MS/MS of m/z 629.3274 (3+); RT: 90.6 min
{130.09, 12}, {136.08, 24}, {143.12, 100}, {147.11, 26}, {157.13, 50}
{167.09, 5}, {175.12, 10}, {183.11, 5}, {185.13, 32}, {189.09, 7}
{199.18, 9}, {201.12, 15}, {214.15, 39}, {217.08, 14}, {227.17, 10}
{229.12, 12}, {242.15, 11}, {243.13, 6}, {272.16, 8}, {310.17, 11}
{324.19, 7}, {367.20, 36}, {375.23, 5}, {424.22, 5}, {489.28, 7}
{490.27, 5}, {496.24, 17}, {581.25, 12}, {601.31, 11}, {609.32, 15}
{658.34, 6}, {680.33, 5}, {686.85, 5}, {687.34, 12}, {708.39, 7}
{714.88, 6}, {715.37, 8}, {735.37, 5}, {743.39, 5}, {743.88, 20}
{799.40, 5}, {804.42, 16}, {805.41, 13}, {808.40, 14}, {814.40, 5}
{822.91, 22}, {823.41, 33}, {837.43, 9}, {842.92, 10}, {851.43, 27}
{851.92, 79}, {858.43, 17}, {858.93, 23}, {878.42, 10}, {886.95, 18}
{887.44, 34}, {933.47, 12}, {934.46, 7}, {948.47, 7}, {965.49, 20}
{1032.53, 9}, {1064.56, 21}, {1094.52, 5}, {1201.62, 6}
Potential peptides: {"LASE[+57.0215]LNHVQEVLEGYK": "low, 45%", "[+57.0215]-LASELNHVQEVLEGYK": "very low, 20%", "LASELNH[+57.0215]VQEVLEGYK": "very low, 5%", "none of these": "very low, 30%"}
Neutral mass: 1884.960 Da
Matched peaks under the best match: 130.09 -> y1-NH3, 136.08 -> imm Y, 147.11 -> y1, 157.13 -> a2, 185.13 -> b2, 272.16 -> b3, 310.17 -> y2, 367.20 -> y3, 496.24 -> y4, 601.31 -> y10++, 609.32 -> y5, 658.34 -> y11++, 708.39 -> y6, 714.88 -> y12++, 799.40 -> y13-NH3++, 837.43 -> y7, 842.92 -> y14-NH3++, 851.43 -> y14++, 878.42 -> y15-NH3++, 886.95 -> y15++, 948.47 -> y8-NH3, 965.49 -> y8, 1064.56 -> y9, 1201.62 -> y10

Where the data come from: Sample origin: Homo sapiens. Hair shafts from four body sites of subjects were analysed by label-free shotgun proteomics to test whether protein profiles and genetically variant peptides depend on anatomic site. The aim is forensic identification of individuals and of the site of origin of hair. Proteins were proteolysed with trypsin. Acquired on Q Exactive with HCD.